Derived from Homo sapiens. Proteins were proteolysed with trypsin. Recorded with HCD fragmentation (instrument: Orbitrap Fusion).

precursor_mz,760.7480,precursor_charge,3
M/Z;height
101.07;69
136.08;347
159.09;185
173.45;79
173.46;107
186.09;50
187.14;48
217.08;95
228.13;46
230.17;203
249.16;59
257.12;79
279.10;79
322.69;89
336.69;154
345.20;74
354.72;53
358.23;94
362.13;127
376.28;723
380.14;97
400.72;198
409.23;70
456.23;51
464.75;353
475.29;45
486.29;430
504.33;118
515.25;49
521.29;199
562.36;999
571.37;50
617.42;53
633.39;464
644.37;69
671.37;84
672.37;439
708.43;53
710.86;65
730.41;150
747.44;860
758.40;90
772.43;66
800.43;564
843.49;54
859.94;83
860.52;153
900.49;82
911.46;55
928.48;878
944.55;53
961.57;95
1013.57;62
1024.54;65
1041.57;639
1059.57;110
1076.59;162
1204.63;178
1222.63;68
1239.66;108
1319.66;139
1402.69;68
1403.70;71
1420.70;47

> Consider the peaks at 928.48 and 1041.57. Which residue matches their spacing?
Gap: 113.09 | Match: leucine or isoleucine (L/I) | Residue mass: 113.08

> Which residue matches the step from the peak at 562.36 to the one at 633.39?
Spacing 71.03 -> alanine (A), residue mass 71.04.

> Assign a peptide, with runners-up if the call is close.
(+229.16)-QQWQQLYDTLNAWK(+229.16)
Confidence: high
Next best: none

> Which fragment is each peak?
562.36 = y2, 928.48 = b5, 747.44 = y4, 376.28 = y1, 1041.57 = b6, 800.43 = b4, 633.39 = y3, 672.37 = b3, 486.29 = b2, 136.08 = Y immonium, 230.17 = whole tag, 159.09 = W immonium, 1204.63 = b7, 1076.59 = y7, 860.52 = y5, 730.41 = y4-NH3, 1319.66 = b8, 362.13 = int YDT-H2O, 1059.57 = y7-NH3, 1239.66 = y8, 380.14 = int YDT, 961.57 = y6, 217.08 = int DT, 358.23 = b1, 900.49 = a5, 279.10 = int YD, 257.12 = int QQ, 1403.70 = b9-H2O isotope, 644.37 = a3, 101.07 = Q immonium, 1222.63 = y8-NH3, 1402.69 = b9-H2O, 772.43 = a4, 1024.54 = b6-NH3, 1013.57 = a6, 911.46 = b5-NH3, 843.49 = y5-NH3, 944.55 = y6-NH3, 186.09 = int NA, 1420.70 = b9, 228.13 = int LN

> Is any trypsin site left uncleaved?
Zero.

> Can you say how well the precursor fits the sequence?
The calculated m/z equals 760.7441; accordingly, the error equals +5.1 ppm.

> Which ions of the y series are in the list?
y1, y2, y3, y4, y5, y6, y7 and y8.